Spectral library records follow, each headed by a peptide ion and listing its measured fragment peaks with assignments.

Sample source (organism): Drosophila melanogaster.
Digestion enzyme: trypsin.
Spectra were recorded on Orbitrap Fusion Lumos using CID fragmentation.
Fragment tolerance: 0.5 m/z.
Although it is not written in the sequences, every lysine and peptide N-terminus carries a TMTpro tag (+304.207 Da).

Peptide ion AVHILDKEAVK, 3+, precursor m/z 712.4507
376.28 3 b(1)
451.39 10 y(1)
475.44 3 b(2)
544.02 2
550.51 5 y(2)
551.80 2
552.74 5
553.47 3
561.05 6
592.02 19 y(5)++
612.48 3 b(3)
618.42 2
621.49 3 y(3)
635.81 2
649.36 4 y(6)++
686.18 2
692.33 2
693.25 6
694.19 3
697.17 2
697.96 2
700.35 2
703.54 1
705.46 2
706.40 27 y(7)++
725.49 3 b(4)
750.55 2 y(4)
758.16 10 b(8)++
762.58 6 y(8)++
793.62 9 b(9)++
831.22 7 y(9)++
838.59 2 b(5)
842.97 10 b(10)++
843.66 5
872.54 2
880.71 6 y(10)++
898.92 2
899.58 2
906.91 2
915.94 3
951.93 3
952.73 5
953.68 17 b(6)
954.80 3 b(6) M+1
970.37 3
971.39 4
972.34 4
973.25 3
974.22 2
979.52 79
980.31 100
981.42 94
982.29 60
983.25 20
987.94 51
988.85 36
989.89 43
990.93 18
991.70 5
1002.93 3
1003.86 3
1014.60 5
1015.68 4
1799.06 1
Posterior probability: 99%

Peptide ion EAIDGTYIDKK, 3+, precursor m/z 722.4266
321.22 4
338.19 3
348.29 5
434.28 6
442.37 37 y(2)++
451.35 8 y(1)
499.83 5 y(3)++
505.36 4 b(2)
556.51 10 y(4)++
618.49 5 b(3)
621.03 3
632.42 3
637.80 6
662.82 4
667.55 3
686.33 3
688.51 3 y(6)++
691.76 3
695.64 4
698.15 4
700.55 3
701.45 3
702.44 5
704.66 10
705.47 4
707.78 9
710.41 5
713.70 23
716.35 12
716.99 16 y(7)++
733.46 27 b(4)
734.48 3 b(4) M+1
774.64 6 y(8)++
831.22 4 y(9)++
858.11 11 b(10)++
866.77 15 y(10)++
883.67 4 y(2)
891.61 4 b(6)
914.63 16
931.17 7
967.37 12
968.67 13
993.86 9
994.67 8
995.78 9
996.70 3
998.66 7 y(3)
1002.00 3
1002.95 100
1003.81 59
1004.78 96
1005.88 20
1006.71 4
1016.99 5
1017.89 4
1018.81 3
1054.60 4 b(7)
1167.66 4 b(8)
1271.83 3
1272.80 5
1275.79 3
1282.69 17 b(9)
1283.79 11 b(9) M+1
1432.85 3 y(7)
Posterior probability: 99%

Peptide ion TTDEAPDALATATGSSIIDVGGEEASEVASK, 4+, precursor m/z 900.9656
451.33 77 y(1)
538.38 92 y(2)
560.29 23
609.51 93 y(3)
633.23 51
645.39 33
660.05 21
684.50 27 y(11)++
686.99 21
695.98 22
708.43 38 y(4)
722.54 70
731.53 23
732.40 31
759.28 35
773.50 20
777.33 22
782.14 69
783.00 19
791.46 23 y(13)++
801.48 40
821.44 18
822.51 27 b(5)
830.32 29
837.47 22 y(5)
842.38 24
844.58 20
848.17 59
852.79 20
853.74 35
854.53 26
857.25 23
861.21 24
873.93 18
874.63 17
879.72 21
882.62 44
883.41 100
884.36 24
885.91 21
887.29 32
888.68 26 b(16)-H2O++
890.65 24
892.00 35
945.10 55
948.24 21 y(16)++
963.46 33
991.48 36 y(17)++
992.34 31
998.25 47
1010.72 72 b(18)++
1016.19 21
1019.94 59 y(18)++
1020.65 58
1021.72 30
1022.37 21
1051.01 44
1070.75 63 y(19)++
1106.08 32 y(20)++
1108.81 25 b(20)-H2O++
1117.74 100 b(20)++
1118.62 21
1146.18 42 b(21)++
1192.26 45 y(22)++
Posterior probability: 99%

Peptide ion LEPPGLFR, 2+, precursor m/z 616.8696
305.21 6 y(2)-NH3
390.29 4 a(1)
418.28 16 b(1) or y(3)-NH3
451.36 6
510.98 2
519.33 5 a(2)
530.52 2
544.83 2
546.44 3
547.40 82 b(2)
548.38 4 b(2) M+1
550.18 7
552.14 2
557.42 2
560.07 3
564.14 2
571.52 2
572.61 4
581.21 5
586.73 3
587.52 3
589.30 3 y(5)
590.47 2
593.28 2
594.88 6
595.99 3
597.07 3
598.60 3
599.28 5
600.53 4
601.72 4
602.64 3
603.45 3
604.85 10
605.69 3
607.99 44 parent-H2O++
609.10 2
610.71 7
634.98 2
639.87 6
668.37 4
669.42 4
686.44 100 y(6)
687.44 7 y(6) M+1
699.30 2
741.48 3 b(4)
746.92 2
798.58 4 b(5)
815.49 16 y(7)
911.63 10 b(6)
928.50 4
1000.66 2
1001.63 3
1003.63 4
1055.69 2
1058.67 9 b(7)
1071.71 17
1072.67 28
1073.65 14
1074.58 8
1075.67 23
1076.62 24
1077.69 2
1078.65 9
Posterior probability: 99%

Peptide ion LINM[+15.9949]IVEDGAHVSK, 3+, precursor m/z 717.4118
266.10 2
365.20 1
387.97 8 y(4)++
388.62 1
396.85 4
418.33 2 b(1)
451.66 17 y(6)++ or y(1)
452.43 5
453.50 3
502.99 3
509.33 3 y(7)++
531.37 2
537.32 2
538.34 41 y(2)
539.31 12 y(2) M+1
565.33 2
637.46 17 y(3)
638.45 5 y(3) M+1
690.27 6
694.43 2
696.41 100
699.40 2
706.00 2
708.62 5
711.67 5 parent-H2O+++
725.77 6
741.35 3
743.67 5
749.62 1
757.64 19 b(11)++
758.46 4
774.62 8
775.47 6
792.54 2 b(4)
793.39 2
807.19 20 b(12)++
807.95 7
818.77 2
835.04 2
850.64 5 b(13)++
902.57 2 y(6)
905.53 3 b(5)
906.57 2 b(5) M+1
963.82 3
964.71 2
966.25 3
986.50 2
988.82 2
995.72 12
996.74 6
997.74 9
998.63 3
1004.56 1
1133.60 2
1134.62 2
1184.77 2
1248.73 8 b(8)
1249.64 5 b(8) M+1
1250.68 2
1312.78 2
1313.80 1
1376.72 5 b(10)
1377.66 4 b(10) M+1
1378.75 1
Posterior probability: 99%